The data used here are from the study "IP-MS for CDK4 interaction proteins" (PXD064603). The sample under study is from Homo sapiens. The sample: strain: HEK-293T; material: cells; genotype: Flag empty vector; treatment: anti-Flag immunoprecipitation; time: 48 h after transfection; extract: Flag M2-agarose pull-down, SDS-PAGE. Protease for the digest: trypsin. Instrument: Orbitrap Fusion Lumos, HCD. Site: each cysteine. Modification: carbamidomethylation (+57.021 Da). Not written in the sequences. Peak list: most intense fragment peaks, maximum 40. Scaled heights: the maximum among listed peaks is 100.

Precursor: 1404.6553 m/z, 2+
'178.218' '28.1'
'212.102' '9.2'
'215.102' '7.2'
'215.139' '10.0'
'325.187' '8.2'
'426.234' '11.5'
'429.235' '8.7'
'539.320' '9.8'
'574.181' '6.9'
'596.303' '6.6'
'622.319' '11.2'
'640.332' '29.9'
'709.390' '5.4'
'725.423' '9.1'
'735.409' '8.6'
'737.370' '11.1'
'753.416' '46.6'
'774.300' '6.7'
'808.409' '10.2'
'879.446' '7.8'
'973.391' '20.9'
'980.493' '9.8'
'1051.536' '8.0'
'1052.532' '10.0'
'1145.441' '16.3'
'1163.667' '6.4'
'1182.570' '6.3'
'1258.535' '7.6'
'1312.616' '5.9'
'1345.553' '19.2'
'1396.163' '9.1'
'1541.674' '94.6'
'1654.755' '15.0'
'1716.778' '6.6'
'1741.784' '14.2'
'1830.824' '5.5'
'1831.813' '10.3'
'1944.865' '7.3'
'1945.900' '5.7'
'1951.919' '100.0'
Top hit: EKLCYVALDFEQ[+0.9840]EMATAASSSSLEK
Probability: 0.80
Alternatives: something else - 0.20
Fragment annotation:
'178.218' '28.1' <unassigned>
'212.102' '9.2' <unassigned>
'215.102' '7.2' <unassigned>
'215.139' '10.0' <unassigned>
'325.187' '8.2' <unassigned>
'426.234' '11.5' <unassigned>
'429.235' '8.7' <unassigned>
'539.320' '9.8' <unassigned>
'574.181' '6.9' <unassigned>
'596.303' '6.6' <unassigned>
'622.319' '11.2' <unassigned>
'640.332' '29.9' <unassigned>
'709.390' '5.4' <unassigned>
'725.423' '9.1' <unassigned>
'735.409' '8.6' <unassigned>
'737.370' '11.1' <y_7>
'753.416' '46.6' <unassigned>
'774.300' '6.7' <unassigned>
'808.409' '10.2' <y_8>
'879.446' '7.8' <y_9>
'973.391' '20.9' <unassigned>
'980.493' '9.8' <y_10>
'1051.536' '8.0' <y_11>
'1052.532' '10.0' <y_11 M+1>
'1145.441' '16.3' <unassigned>
'1163.667' '6.4' <unassigned>
'1182.570' '6.3' <y_12>
'1258.535' '7.6' <unassigned>
'1312.616' '5.9' <unassigned>
'1345.553' '19.2' <unassigned>
'1396.163' '9.1' <p-NH3^2>
'1541.674' '94.6' <unassigned>
'1654.755' '15.0' <unassigned>
'1716.778' '6.6' <y_16>
'1741.784' '14.2' <unassigned>
'1830.824' '5.5' <unassigned>
'1831.813' '10.3' <y_17>
'1944.865' '7.3' <y_18>
'1945.900' '5.7' <unassigned>
'1951.919' '100.0' <unassigned>